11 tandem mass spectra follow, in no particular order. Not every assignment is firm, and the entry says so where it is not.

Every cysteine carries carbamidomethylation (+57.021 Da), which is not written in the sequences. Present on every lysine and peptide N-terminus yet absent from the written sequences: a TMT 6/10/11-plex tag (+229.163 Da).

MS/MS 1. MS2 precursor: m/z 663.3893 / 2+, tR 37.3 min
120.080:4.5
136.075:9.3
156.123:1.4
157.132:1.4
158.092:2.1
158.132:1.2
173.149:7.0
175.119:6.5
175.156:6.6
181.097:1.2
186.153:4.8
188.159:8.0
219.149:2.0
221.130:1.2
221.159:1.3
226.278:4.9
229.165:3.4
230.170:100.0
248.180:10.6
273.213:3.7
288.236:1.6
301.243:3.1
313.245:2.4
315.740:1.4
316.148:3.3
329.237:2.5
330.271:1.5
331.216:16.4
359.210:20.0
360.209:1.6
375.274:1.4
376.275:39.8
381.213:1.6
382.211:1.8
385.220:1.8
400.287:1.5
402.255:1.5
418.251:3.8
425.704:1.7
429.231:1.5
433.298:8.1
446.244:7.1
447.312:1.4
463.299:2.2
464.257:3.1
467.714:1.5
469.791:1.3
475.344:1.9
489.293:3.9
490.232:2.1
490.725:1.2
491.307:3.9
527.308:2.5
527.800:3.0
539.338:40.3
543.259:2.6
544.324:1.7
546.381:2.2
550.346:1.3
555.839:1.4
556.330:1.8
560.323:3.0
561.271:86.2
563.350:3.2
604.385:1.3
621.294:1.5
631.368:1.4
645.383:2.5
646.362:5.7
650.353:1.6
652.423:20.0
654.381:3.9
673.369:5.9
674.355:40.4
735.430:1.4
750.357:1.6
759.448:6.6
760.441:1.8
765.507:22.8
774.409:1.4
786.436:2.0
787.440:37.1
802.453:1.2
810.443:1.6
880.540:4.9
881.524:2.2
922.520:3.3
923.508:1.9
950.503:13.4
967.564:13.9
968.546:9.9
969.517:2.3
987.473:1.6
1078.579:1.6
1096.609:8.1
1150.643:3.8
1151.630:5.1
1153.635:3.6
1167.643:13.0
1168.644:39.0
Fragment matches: 376.275: y1, 539.338: y2, 652.423: y3, 765.507: y4, 880.540: y5, 967.564: y6, 359.210: b1, 446.244: b2, 561.271: b3, 674.355: b4, 787.440: b5, 950.503: b6, 543.259: b3-H2O, 331.216: a1, 418.251: a2, 646.362: a4, 759.448: a5, 654.381: precursor-H2O^2, 316.148: int SDI, 429.231: int SDII, 136.075: immonium Y, 230.170: tag ion
Candidates, best first:
1) ESDIIYK (confidence 0.99)
Theoretical neutral mass: 1324.7644 Da; Mass error: -0.3 ppm; Share of listed intensity explained: 65%; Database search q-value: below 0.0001

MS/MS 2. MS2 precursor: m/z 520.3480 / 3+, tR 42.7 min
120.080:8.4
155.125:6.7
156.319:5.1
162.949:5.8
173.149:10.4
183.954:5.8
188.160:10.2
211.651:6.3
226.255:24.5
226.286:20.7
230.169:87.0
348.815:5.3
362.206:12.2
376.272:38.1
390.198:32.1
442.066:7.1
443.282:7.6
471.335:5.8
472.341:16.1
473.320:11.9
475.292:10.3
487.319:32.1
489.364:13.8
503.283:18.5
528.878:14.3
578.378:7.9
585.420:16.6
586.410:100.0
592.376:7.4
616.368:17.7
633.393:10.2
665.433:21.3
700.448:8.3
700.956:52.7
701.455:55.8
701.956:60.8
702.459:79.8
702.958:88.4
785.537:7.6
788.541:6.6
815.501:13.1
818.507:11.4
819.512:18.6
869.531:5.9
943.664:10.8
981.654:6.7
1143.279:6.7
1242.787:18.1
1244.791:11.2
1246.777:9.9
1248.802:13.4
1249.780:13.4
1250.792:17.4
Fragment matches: 376.272: y1, 489.364: y2, 586.410: y3, 943.664: y4, 472.341: y4^2, 528.878: y5^2, 585.420: y6^2, 390.198: b1, 503.283: b2, 616.368: b3, 487.319: b4^2, 592.376: b6^2, 362.206: a1, 475.292: a2, 230.169: tag ion
Candidates, best first:
1) CILKPLK (confidence 0.99)
Theoretical neutral mass: 1558.0249 Da; Mass error: -1.7 ppm; Share of listed intensity explained: 38%; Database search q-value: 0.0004

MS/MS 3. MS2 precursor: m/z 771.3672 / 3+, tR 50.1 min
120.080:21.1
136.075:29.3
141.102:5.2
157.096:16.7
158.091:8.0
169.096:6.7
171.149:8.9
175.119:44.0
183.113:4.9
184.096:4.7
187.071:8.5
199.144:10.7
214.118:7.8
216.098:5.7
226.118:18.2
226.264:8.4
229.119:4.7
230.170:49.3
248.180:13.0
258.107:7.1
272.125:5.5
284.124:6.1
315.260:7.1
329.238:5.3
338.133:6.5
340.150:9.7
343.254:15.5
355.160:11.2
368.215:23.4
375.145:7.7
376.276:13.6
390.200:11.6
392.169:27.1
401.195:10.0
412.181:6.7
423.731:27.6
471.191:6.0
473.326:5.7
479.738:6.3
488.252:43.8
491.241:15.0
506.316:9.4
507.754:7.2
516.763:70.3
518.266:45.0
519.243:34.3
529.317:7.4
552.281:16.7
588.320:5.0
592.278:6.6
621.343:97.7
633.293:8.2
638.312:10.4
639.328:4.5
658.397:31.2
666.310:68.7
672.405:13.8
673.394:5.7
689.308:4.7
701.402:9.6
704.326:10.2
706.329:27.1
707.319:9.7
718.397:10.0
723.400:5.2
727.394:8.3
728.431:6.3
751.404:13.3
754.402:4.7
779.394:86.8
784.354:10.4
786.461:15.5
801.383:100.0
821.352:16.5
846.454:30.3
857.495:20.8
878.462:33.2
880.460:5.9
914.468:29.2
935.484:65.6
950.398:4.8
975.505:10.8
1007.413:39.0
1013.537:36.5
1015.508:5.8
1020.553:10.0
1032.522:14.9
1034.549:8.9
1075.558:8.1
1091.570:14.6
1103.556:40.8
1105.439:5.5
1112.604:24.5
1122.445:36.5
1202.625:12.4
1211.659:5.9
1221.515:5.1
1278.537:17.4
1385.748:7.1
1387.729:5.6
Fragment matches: 175.119: y1, 392.169: y3, 491.241: y4, 706.329: y6, 821.352: y7, 950.398: y8, 1007.413: y9, 1122.445: y10, 1221.515: y11, 1278.537: y12, 689.308: y13^2, 390.200: b1, 519.243: b2, 666.310: b3, 779.394: b4, 878.462: b5, 935.484: b6, 1034.549: b7, 1091.570: b8, 158.091: y1-NH3, 375.145: y3-NH3, 638.312: a3, 751.404: a4, 214.118: int GVG, 272.125: int GVD, 120.080: immonium F, 230.170: tag ion
Candidates, best first:
1) CEFLVGVGVDGEDNTVGCR (confidence 0.99)
Theoretical neutral mass: 2311.0776 Da; Mass error: +1.0 ppm; Share of listed intensity explained: 37%; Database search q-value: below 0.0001

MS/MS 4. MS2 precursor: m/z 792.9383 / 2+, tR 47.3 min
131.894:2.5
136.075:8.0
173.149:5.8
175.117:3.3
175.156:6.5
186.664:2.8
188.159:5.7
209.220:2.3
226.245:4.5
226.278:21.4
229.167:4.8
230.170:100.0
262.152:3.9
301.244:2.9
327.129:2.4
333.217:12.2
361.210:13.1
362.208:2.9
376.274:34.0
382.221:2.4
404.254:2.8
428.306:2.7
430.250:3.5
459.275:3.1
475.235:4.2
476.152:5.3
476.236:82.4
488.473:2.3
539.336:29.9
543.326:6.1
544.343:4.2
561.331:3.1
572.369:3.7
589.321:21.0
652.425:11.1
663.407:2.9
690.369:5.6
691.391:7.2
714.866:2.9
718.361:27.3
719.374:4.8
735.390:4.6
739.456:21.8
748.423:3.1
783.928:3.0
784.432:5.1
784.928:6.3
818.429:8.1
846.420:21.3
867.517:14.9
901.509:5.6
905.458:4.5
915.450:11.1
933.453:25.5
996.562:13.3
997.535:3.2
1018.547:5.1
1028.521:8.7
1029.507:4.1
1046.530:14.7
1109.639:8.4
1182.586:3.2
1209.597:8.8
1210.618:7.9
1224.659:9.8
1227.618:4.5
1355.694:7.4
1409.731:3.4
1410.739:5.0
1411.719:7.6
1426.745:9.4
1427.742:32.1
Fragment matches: 376.274: y1, 539.336: y2, 652.425: y3, 739.456: y4, 867.517: y5, 996.562: y6, 1109.639: y7, 1224.659: y8, 361.210: b1, 476.236: b2, 589.321: b3, 718.361: b4, 846.420: b5, 933.453: b6, 1046.530: b7, 1209.597: b8, 915.450: b6-H2O, 1028.521: b7-H2O, 1029.507: b7-NH3, 333.217: a1, 561.331: a3, 690.369: a4, 818.429: a5, 905.458: a6, 1018.547: a7, 783.928: precursor-H2O^2, 784.432: precursor-NH3^2, 136.075: immonium Y, 230.170: tag ion, 784.928: precursor-NH3^2 M+1
Candidates, best first:
1) MDIEQSLYK (confidence 0.99)
Theoretical neutral mass: 1583.8635 Da; Mass error: -0.9 ppm; Share of listed intensity explained: 71%; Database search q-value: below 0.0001

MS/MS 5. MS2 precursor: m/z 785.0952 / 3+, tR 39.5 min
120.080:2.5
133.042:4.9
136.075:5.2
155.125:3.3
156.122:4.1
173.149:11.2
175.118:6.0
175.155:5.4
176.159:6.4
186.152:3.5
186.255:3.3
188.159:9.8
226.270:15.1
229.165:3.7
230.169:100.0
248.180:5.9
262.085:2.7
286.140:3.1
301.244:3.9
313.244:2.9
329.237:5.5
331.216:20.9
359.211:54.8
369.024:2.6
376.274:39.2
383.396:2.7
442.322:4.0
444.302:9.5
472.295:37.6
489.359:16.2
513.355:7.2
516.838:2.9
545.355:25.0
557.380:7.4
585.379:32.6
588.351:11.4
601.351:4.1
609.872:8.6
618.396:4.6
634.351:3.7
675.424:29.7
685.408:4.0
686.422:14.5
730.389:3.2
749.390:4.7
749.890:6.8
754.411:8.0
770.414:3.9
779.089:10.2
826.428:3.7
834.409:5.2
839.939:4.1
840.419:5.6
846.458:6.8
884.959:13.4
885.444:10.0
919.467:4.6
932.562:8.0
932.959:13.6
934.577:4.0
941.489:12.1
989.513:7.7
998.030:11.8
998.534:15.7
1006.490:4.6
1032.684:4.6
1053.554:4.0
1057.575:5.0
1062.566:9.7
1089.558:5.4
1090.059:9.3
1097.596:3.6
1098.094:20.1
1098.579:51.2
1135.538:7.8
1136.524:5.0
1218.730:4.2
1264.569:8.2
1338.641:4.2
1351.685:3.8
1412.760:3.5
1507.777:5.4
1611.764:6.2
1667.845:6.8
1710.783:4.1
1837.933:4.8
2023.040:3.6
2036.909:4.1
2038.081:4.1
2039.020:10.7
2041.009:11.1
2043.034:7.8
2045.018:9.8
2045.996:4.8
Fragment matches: 376.274: y1, 489.359: y2, 618.396: y3, 675.424: y4, 1032.684: y5, 516.838: y5^2, 545.355: y6^2, 1218.730: y7, 609.872: y7^2, 754.411: y9^2, 1667.845: y10, 884.959: y11^2, 941.489: y12^2, 998.030: y13^2, 359.211: b1, 472.295: b2, 585.379: b3, 686.422: b4, 846.458: b5, 1006.490: b6, 1135.538: b7, 1264.569: b8, 839.939: b10^2, 932.959: b12^2, 989.513: b13^2, 331.216: a1, 444.302: a2, 557.380: a3, 779.089: precursor-H2O^3, 262.085: int TC, 601.351: int EGKG, 133.042: immonium C(cam), 230.169: tag ion, 998.534: y13^2 M+1
Candidates, best first:
1) ELLTCCEEGKGEIK (confidence 0.65)
2) ELLTCCEEGKGELK (confidence 0.35)
Leucine and isoleucine cannot be told apart here.

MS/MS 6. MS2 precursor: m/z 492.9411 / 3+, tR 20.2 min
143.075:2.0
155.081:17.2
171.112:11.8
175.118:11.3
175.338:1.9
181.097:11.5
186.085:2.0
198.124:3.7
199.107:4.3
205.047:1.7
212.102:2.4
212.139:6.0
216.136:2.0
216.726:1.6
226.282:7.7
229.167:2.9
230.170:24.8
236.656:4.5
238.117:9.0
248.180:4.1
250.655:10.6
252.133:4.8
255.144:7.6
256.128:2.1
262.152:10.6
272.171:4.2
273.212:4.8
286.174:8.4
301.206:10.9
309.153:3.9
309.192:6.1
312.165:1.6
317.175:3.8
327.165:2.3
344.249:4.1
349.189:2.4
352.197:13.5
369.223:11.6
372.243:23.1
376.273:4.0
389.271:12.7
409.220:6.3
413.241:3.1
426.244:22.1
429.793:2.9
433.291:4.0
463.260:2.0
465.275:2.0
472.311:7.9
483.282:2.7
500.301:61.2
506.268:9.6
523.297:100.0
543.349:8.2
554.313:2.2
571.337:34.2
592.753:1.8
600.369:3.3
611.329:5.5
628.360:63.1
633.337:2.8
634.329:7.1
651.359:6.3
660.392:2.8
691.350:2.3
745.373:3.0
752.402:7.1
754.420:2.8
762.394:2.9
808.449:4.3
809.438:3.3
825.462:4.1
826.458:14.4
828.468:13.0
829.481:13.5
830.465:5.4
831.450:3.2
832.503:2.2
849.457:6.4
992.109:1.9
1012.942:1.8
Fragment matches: 175.118: y1, 272.171: y2, 369.223: y3, 426.244: y4, 523.297: y5, 262.152: y5^2, 651.359: y6, 752.402: y7, 849.457: y8, 301.206: b1, 372.243: b2, 500.301: b3, 571.337: b4, 628.360: b5, 826.458: b7, 255.144: y2-NH3, 352.197: y3-NH3, 409.220: y4-NH3, 506.268: y5-NH3, 634.329: y6-NH3, 831.450: y8-H2O, 554.313: b4-NH3, 611.329: b5-NH3, 808.449: b7-H2O, 809.438: b7-NH3, 273.212: a1, 344.249: a2, 472.311: a3, 600.369: a5, 155.081: int GP, 171.112: int PT-CO, 181.097: int PT-H2O, 199.107: int PT, 238.117: int GPT-H2O, 252.133: int PGP, 256.128: int GPT, 309.153: int PTQ-H2O, 327.165: int PTQ, 230.170: tag ion
Candidates, best first:
1) AAQAGPTQPGPPR (confidence 0.99)
Theoretical neutral mass: 1475.8048 Da; Mass error: -2.2 ppm; Share of listed intensity explained: 76%; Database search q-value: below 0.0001

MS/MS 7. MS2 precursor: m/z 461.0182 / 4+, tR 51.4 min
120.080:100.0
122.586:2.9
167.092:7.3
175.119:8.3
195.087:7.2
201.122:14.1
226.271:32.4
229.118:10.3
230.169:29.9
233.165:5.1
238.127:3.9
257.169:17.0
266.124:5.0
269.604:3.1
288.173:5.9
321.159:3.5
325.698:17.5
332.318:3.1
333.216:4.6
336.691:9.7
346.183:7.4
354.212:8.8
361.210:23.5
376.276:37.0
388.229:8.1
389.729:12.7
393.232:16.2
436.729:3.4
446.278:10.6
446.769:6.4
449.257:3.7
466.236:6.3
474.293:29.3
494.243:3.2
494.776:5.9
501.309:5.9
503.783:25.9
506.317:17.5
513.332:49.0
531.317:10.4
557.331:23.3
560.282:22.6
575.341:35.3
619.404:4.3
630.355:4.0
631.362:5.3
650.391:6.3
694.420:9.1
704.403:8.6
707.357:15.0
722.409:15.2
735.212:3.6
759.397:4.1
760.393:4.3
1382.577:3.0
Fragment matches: 376.276: y1, 513.332: y2, 257.169: y2^2, 650.391: y3, 325.698: y3^2, 354.212: y4^2, 389.729: y5^2, 503.783: y7^2, 361.210: b1, 474.293: b2, 575.341: b3, 722.409: b4, 494.776: y7-H2O^2, 557.331: b3-H2O, 704.403: b4-H2O, 333.216: a1, 167.092: int GH-CO, 195.087: int GH, 201.122: int ID-CO, 229.118: int ID, 266.124: int AGH, 120.080: immonium F, 230.169: tag ion
Candidates, best first:
1) MITFIDLAGHHK (confidence 0.99)
Theoretical neutral mass: 1840.0435 Da; Mass error: +0.1 ppm; Share of listed intensity explained: 66%; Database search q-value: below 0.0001

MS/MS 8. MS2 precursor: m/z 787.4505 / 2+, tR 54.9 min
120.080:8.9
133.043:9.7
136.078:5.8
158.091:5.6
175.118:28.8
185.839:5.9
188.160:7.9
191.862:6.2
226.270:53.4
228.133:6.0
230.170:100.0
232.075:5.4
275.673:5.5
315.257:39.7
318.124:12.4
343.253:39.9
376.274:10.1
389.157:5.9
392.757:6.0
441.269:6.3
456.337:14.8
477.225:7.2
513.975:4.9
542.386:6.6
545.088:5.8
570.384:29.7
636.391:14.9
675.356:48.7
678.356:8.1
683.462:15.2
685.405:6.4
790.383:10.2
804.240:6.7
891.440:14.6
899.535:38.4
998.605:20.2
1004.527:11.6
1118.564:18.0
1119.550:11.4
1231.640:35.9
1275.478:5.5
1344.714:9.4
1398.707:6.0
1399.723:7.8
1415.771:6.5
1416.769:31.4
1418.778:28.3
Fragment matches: 175.118: y1, 477.225: y4, 675.356: y6, 790.383: y7, 891.440: y8, 1004.527: y9, 1118.564: y10, 1231.640: y11, 343.253: b1, 456.337: b2, 570.384: b3, 683.462: b4, 899.535: b6, 998.605: b7, 158.091: y1-NH3, 318.124: y2-NH3, 389.157: y3-NH3, 315.257: a1, 542.386: a3, 228.133: int LN, 232.075: int AC, 133.043: immonium C(cam), 230.170: tag ion
Candidates, best first:
1) ILNITDVVAACR (confidence 0.99)
Theoretical neutral mass: 1572.8861 Da; Mass error: +0.3 ppm; Share of listed intensity explained: 66%; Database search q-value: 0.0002

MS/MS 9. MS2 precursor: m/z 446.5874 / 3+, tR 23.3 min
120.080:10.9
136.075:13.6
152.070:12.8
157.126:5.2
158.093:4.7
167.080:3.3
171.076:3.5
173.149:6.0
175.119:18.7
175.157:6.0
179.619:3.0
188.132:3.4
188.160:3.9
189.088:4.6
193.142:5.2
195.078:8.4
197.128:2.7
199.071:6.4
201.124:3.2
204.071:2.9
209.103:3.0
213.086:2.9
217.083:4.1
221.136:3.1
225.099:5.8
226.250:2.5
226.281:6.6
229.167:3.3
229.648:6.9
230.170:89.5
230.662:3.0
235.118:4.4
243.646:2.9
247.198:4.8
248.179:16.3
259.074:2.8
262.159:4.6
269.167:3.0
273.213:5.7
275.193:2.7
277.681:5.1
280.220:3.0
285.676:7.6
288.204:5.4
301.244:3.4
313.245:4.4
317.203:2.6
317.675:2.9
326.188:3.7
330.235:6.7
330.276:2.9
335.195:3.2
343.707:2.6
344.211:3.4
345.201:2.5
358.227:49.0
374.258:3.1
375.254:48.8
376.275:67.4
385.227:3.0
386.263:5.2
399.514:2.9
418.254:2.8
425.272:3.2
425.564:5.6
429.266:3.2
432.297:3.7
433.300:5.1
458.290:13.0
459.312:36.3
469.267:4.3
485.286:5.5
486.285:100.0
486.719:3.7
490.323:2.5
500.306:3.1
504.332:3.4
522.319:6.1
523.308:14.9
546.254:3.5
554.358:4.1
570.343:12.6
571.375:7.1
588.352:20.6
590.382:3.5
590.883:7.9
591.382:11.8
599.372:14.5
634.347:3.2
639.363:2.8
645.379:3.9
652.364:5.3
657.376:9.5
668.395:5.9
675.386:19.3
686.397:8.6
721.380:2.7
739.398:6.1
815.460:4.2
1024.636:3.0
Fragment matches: 376.275: y1, 523.308: y2, 262.159: y2^2, 652.364: y3, 739.398: y4, 358.227: b1, 486.285: b2, 599.372: b3, 686.397: b4, 815.460: b5, 459.312: y2-CH4SO, 588.352: y3-CH4SO, 634.347: y3-H2O, 317.675: y3-H2O^2, 675.386: y4-CH4SO, 721.380: y4-H2O, 469.267: b2-NH3, 668.395: b4-H2O, 330.235: a1, 458.290: a2, 571.375: a3, 230.170: tag ion
Candidates, best first:
1) QQLSEM(ox)K (confidence 0.99)
Theoretical neutral mass: 1336.7426 Da; Mass error: -1.7 ppm; Share of listed intensity explained: 53%; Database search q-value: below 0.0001

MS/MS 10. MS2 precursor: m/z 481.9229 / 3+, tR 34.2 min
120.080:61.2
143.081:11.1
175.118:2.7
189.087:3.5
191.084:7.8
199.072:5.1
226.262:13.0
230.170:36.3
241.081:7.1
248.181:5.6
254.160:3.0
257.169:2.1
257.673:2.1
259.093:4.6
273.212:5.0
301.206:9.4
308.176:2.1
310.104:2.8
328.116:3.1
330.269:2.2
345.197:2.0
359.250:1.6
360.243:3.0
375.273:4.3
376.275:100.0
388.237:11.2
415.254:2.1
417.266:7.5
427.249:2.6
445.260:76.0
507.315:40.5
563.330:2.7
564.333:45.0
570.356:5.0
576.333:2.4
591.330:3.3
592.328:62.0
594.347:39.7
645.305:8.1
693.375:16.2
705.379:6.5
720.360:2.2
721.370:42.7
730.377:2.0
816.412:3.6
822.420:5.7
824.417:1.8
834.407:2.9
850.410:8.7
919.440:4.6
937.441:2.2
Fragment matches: 376.275: y1, 507.315: y2, 254.160: y2^2, 594.347: y3, 301.206: b1, 388.237: b2, 445.260: b3, 592.328: b4, 721.370: b5, 850.410: b6, 937.441: b7, 359.250: y1-NH3, 576.333: y3-H2O, 705.379: y4-H2O, 427.249: b3-H2O, 919.440: b7-H2O, 273.212: a1, 360.243: a2, 417.266: a3, 564.333: a4, 693.375: a5, 822.420: a6, 241.081: int EE-H2O, 259.093: int EE, 120.080: immonium F, 230.170: tag ion
Candidates, best first:
1) ASGFEESMK (confidence 0.99)
Theoretical neutral mass: 1442.7481 Da; Mass error: -0.9 ppm; Share of listed intensity explained: 85%; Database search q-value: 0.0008

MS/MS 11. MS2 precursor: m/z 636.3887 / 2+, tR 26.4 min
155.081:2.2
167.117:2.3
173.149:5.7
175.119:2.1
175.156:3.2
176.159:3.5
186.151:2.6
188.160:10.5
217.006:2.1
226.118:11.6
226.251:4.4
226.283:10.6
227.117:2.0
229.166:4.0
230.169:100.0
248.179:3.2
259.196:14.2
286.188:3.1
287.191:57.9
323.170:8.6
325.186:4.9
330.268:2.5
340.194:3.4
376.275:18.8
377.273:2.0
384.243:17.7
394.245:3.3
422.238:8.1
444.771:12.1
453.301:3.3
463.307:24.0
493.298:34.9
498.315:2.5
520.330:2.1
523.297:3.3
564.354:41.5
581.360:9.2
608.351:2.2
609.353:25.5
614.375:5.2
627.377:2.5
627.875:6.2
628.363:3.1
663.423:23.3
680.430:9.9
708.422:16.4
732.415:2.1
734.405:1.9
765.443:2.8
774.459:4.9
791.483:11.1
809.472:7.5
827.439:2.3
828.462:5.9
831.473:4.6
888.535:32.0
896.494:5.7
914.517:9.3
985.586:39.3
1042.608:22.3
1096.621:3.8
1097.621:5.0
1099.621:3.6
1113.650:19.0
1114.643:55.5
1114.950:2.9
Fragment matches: 376.275: y1, 463.307: y2, 564.354: y3, 663.423: y4, 791.483: y5, 888.535: y6, 444.771: y6^2, 985.586: y7, 493.298: y7^2, 287.191: b1, 384.243: b2, 609.353: b4, 708.422: b5, 809.472: b6, 896.494: b7, 774.459: y5-NH3, 259.196: a1, 453.301: a3, 581.360: a4, 680.430: a5, 627.377: precursor-H2O^2, 627.875: precursor-NH3^2, 226.118: int PQ, 323.170: int PPQ, 325.186: int PQV, 422.238: int PPQV, 230.169: tag ion
Candidates, best first:
1) GPPQVTSK (confidence 0.99)
Theoretical neutral mass: 1270.7651 Da; Mass error: -1.8 ppm; Share of listed intensity explained: 70%; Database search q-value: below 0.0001

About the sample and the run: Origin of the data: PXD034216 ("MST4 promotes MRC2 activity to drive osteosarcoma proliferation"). Sample species: Homo sapiens. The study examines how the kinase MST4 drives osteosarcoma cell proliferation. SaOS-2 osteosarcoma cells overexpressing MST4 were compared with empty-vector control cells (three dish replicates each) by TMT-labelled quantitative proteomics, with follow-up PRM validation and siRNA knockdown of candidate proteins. Recorded for this sample: strain: SaOS-2; material: osteosarcoma cells; tmt mix: MST4 overexpression and empty vector control, three replicates each. Digested with trypsin. Spectra from Orbitrap Fusion, fragmentation method HCD.